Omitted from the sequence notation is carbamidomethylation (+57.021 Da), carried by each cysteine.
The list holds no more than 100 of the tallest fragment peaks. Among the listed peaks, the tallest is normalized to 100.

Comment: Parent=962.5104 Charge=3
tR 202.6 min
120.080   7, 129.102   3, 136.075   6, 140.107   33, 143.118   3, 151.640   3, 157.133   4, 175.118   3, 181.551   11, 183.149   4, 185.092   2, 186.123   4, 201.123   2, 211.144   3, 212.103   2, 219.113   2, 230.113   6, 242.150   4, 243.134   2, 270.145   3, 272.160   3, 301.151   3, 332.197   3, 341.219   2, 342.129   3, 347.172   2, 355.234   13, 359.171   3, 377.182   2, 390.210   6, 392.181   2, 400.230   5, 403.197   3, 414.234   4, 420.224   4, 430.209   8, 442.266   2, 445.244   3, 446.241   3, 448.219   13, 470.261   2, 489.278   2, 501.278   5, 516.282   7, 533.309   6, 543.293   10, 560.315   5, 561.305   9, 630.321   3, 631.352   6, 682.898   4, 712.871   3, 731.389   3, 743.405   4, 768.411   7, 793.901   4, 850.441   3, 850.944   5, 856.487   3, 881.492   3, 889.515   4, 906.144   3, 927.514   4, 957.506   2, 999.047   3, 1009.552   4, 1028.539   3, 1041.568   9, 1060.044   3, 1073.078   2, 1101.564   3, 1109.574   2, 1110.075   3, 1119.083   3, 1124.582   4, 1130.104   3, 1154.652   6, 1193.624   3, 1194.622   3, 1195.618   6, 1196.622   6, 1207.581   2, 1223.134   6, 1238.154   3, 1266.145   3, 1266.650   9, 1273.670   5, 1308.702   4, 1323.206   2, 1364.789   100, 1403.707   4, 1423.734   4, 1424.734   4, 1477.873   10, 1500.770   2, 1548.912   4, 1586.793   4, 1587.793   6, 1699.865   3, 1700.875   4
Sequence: GLK(prop)SGENFK(prop)LLYDLADQLHAAVGASR - high
Elemental formula: C129H205N35O40; Calculated mass: 2884.5083 Da; Share of listed intensity explained: 28%; Cleavages seen: 17 of 25; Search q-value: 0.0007; Protein: Electron transfer flavoprotein subunit alpha, mitochondrial (ETFA, P13804); Protein positions: 224-249; Protein's organism: Homo sapiens
Fragment matches:
120.080 Imm-F
136.075 Imm-Y
143.118 a2
175.118 y1
242.150 int. AAV
355.234 b3
390.210 y4
392.181 int. LYD
442.266 b4
446.241 int. NFK(prop)
489.278 y5
543.293 y6-NH3
560.315 y6
631.352 y7
768.411 y8
793.901 y15++
850.441 y16++
850.944 y16++ isotope
881.492 y9
999.047 y18++
1009.552 y10
1119.083 b19-H2O++
1124.582 y11
1195.618 y12
1196.622 y12 isotope
1266.145 y23++
1308.702 y13
1423.734 y14
1424.734 y14 isotope
1586.793 y15
1587.793 y15 isotope
1699.865 y16
1700.875 y16 isotope

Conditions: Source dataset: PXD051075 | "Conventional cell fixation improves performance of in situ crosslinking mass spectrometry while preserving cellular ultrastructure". Species in the dataset: Escherichia coli and Homo sapiens. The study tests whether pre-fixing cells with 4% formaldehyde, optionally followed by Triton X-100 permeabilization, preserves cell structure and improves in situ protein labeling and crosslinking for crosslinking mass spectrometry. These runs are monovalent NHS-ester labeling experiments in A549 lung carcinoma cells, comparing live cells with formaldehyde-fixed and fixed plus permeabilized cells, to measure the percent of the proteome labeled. Recorded for this sample: strain: A549; material: cells; treatment: no fixation; dose: 1 mM labeling reagent; time: 30 min labeling; medium: Ham's F-12K with 10% FBS. Proteolytic enzyme: trypsin. Recorded with HCD fragmentation (instrument: Orbitrap Eclipse).